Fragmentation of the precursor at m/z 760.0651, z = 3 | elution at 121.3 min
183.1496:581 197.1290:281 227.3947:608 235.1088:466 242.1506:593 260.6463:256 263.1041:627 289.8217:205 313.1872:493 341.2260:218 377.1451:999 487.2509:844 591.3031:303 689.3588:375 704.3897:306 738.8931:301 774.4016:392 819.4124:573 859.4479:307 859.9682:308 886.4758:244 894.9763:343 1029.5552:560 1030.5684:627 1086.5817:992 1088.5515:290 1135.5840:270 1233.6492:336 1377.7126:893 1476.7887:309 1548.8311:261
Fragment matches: 235.1088 a2, 242.1506 int. LAG, 263.1041 b2, 313.1872 int. AGLA, 377.1451 b3, 591.3031 y5, 689.3588 y13^2+, 704.3897 y6, 738.8931 y14^2+, 774.4016 y15^2+, 819.4124 y7, 859.4479 y17^2+, 886.4758 y18-17^2+, 894.9763 y18^2+, 1029.5552 y9, 1086.5817 y10, 1233.6492 y11, 1377.7126 y13, 1476.7887 y14
Candidate peptides: {"FDNLAGLAVGSFGPIDIDKNSK": "almost certain, 99%"}
Modified residues: none
Monoisotopic mass: 2277.1641 Da
Mass error: +4.1 ppm
Share of listed intensity explained: 66%
Cleavages seen: 13 of 21
Precursor neutral mass: 2277.173 Da

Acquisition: Sampled organism(s): Streptococcus pneumoniae D39. Sample conditions: strain: D39; material: cell lysate; medium: C+Y medium; time: exponential phase (OD600 0.2); extract: GFP-Trap pull-down. The protease here was trypsin. Acquisition instrument: Orbitrap Exploris 480.